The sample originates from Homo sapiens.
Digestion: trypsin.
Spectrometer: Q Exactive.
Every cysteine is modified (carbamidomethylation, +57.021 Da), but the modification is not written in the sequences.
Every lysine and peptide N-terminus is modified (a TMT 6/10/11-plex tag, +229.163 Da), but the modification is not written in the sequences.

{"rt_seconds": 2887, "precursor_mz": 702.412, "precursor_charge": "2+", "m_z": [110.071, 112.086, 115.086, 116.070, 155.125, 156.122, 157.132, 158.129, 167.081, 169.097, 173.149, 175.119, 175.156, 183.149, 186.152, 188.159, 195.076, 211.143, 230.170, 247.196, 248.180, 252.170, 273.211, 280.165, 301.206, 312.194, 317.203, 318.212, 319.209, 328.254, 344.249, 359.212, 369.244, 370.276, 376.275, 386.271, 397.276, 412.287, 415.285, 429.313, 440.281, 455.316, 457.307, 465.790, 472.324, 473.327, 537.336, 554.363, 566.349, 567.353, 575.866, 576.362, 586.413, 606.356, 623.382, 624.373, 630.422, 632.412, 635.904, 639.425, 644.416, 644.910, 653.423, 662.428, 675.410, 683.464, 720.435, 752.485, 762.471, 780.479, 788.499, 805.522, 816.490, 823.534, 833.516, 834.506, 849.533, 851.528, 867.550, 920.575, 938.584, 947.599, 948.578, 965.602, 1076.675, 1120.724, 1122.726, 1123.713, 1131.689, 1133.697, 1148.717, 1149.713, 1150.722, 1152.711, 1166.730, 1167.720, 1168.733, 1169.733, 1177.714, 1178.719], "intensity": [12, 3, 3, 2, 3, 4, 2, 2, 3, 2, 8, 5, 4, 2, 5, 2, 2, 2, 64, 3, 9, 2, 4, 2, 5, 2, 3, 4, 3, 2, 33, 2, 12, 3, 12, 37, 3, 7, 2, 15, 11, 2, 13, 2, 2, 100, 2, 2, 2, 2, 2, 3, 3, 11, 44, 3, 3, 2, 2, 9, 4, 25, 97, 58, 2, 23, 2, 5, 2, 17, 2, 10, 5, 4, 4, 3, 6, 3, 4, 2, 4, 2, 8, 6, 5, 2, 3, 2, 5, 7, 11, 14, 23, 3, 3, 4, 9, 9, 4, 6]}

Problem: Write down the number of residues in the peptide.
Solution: Residue count: 8.

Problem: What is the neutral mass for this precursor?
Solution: With 1.00728 as the proton mass, (m/z − 1.00728) × 2 = 1402.809 Da.

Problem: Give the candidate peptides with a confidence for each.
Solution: RAPS(ph)PLPK (very strong, 99%)

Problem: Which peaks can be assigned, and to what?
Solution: y1 +K at 376.28 | y2 +P at 473.33 | y3 +L at 586.41 | y4 +P at 683.46 | b1 +R at 386.27 | b2 +A at 457.31 | b3 +P at 554.36 | y2-H2O at 455.32 | y5-H3PO4 at 752.49 | y6-H3PO4 at 849.53 | y7-H3PO4 at 920.58 | b2-NH3 at 440.28 | b3-NH3 at 537.34 | b4-H3PO4 at 623.38 | b4-H3PO4++ at 312.19 | b5-H3PO4 at 720.44 | b6-H3PO4 at 833.52 | b7-H3PO4++ at 465.79 | a2 at 429.31 | parent-H3PO4++ at 653.42 | AP internal at 169.10 | PL-CO internal at 183.15 | PL internal at 211.14 | R-NH3 immonium at 112.09 | intact tag at 230.17